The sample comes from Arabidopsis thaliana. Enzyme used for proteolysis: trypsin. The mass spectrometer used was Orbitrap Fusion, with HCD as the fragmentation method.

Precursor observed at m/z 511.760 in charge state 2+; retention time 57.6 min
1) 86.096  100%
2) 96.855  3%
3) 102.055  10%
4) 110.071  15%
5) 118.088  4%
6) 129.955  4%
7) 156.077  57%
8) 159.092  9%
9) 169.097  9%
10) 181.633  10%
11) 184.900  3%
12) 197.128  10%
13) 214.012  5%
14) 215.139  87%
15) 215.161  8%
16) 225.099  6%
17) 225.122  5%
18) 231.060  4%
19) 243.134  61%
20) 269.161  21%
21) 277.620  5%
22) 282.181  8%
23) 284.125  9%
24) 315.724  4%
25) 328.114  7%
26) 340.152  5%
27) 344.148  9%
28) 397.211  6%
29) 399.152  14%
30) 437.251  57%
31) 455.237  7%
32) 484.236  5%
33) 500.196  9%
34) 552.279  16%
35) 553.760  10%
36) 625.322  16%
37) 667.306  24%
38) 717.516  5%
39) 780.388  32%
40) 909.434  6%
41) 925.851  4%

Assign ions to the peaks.
86.096 is imm L/I, 102.055 is imm E, 110.071 is imm H, 156.077 is y1, 169.097 is internal PA, 215.139 is a2, 225.122 is b2-H2O, 231.060 is internal DD, 243.134 is b2, 269.161 is y2, 282.181 is internal PAI, 284.125 is internal DPA, 328.114 is internal DDP, 344.148 is internal IDD, 397.211 is internal DPAI, 399.152 is internal DDPA, 437.251 is y4, 552.279 is y5, 667.306 is y6, 780.388 is y7, 909.434 is y8

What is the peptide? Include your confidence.
LEIDDPAIH
Certainty: almost certain, 99%
Next best: -

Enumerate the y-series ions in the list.
y1, y2, y4, y5, y6, y7 and y8.

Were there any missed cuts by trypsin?
Missed cleavages: none.

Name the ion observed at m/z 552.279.
What appears at m/z 552.279 is y5, namely the last 5 residues (DPAIH), charge 1+.

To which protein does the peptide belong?
Alpha-glucan water dikinase 1, chloroplastic (GWD1, Q9SAC6), residues 165 to 173; it is shared, with other genes numbering 2.